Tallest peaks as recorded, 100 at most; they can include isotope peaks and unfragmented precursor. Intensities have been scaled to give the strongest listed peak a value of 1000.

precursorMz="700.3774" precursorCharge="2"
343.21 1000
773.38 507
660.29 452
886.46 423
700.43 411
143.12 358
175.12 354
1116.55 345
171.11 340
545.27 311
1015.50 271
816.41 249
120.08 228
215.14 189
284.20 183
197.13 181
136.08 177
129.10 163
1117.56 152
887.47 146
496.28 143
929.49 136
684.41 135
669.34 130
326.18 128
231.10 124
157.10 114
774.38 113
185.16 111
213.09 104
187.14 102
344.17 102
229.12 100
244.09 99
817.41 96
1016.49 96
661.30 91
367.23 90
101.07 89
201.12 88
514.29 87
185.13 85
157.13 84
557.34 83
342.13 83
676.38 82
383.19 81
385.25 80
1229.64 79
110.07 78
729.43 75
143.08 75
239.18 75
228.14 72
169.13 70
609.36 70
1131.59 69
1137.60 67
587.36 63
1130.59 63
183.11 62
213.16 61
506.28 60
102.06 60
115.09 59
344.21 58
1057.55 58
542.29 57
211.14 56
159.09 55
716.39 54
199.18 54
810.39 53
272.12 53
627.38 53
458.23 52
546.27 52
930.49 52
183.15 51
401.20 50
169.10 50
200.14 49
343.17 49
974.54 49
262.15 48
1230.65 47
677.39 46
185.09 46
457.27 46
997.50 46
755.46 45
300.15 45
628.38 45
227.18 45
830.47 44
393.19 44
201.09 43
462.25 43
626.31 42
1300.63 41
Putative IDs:
- GILTELLDSDPAR (0.99)
Chemical formula: C60H102N16O22; Share of listed intensity explained: 58%; Cleavages seen: 10 of 12; Source protein: non-specific serine/threonine protein kinase (FRAAL3292, Q0RKM1); Protein positions: 248-260; Taxon: Frankia alni; Measured neutral mass: 1398.740 Da
Peak assignments: 175.12: y1+ +R | 343.21: y3+ +PA | 458.23: y4+ +D | 545.27: y5+ +S | 660.29: y6+ +D | 773.38: y7+ +L | 886.46: y8+ +L | 1015.50: y9+ +E | 1116.55: y10+ +T | 1229.64: y11+ +L | 171.11: b2+ +GI | 284.20: b3+ +L | 385.25: b4+ +T | 514.29: b5+ +E | 1057.55: b10+ | 997.50: y9-H2O+ | 367.23: b4-H2O+ | 496.28: b5-H2O+ | 609.36: b6-H2O+ | 143.12: a2+ | 169.10: internal PA | 185.09: internal DP-CO | 187.14: internal LT-CO | 197.13: internal LT-H2O | 199.18: internal IL-CO | 201.12: internal LD-CO | 213.09: internal DP | 215.14: internal LT | 227.18: internal IL | 229.12: internal LD | 231.10: internal TE | 102.06: imm(E) | 344.21: y3+ isotope | 546.27: y5+ isotope | 661.30: y6+ isotope | 774.38: y7+ isotope | 887.47: y8+ isotope | 1117.56: y10+ isotope | 1230.65: y11+ isotope

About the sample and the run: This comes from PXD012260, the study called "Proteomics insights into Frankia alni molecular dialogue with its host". The sample derives from Frankia alni ACN14a. Recorded for this sample: strain: ACN14a. Peptides were produced with trypsin as the protease. Mass spectrometer used: Q Exactive.